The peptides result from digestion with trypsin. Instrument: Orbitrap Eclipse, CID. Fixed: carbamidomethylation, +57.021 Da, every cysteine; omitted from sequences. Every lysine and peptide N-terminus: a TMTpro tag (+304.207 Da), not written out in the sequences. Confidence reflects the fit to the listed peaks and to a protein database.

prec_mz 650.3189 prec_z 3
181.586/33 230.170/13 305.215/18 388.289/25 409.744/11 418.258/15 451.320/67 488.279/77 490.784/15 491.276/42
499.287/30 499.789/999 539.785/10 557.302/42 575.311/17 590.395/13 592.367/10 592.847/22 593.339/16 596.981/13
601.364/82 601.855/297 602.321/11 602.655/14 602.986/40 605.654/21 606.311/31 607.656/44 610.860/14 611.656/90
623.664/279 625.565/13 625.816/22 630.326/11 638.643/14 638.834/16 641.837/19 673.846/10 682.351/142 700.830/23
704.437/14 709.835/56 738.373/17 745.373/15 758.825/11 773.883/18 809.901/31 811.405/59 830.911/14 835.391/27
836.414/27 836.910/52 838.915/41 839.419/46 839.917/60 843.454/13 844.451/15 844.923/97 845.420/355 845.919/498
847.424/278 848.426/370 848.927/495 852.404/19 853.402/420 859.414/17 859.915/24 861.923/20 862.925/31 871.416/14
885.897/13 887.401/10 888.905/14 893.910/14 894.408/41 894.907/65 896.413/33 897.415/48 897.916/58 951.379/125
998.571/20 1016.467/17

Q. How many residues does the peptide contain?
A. The peptide has 11 residues.

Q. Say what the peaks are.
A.
| m/z | ion |
|---|---|
| 305.215 | whole tag |
| 409.744 | y4-NH3++ |
| 418.258 | y4++ |
| 451.320 | y1 |
| 488.279 | b3-H3PO4 |
| 491.276 | y5-NH3++ |
| 499.789 | y5++ |
| 557.302 | y6++ |
| 575.311 | b4-H3PO4 |
| 590.395 | y2-NH3 |
| 630.326 | y7-NH3++ |
| 638.834 | y7++ |
| 682.351 | y8++ |
| 700.830 | b10-H3PO4++ |
| 704.437 | y3-NH3 |
| 738.373 | b5-H3PO4 |
| 745.373 | y10-H3PO4++ |
| 853.402 | b6-H3PO4 |
| 951.379 | b6 |
| 998.571 | y5 |
| 1016.467 | b7-H3PO4 |

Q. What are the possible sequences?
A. GGS(ph)SYDYNNRK
Confidence: 98%

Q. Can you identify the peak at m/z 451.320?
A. Identity of m/z 451.320: y1 - the last residue (K), charge 1+.

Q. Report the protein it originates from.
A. RNA-binding protein, putative (PF3D7_1110400, Q8IIQ7), residues 1281 to 1291.

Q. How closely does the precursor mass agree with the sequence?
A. m/z calculated: 650.3185. Resulting error: +0.6 ppm.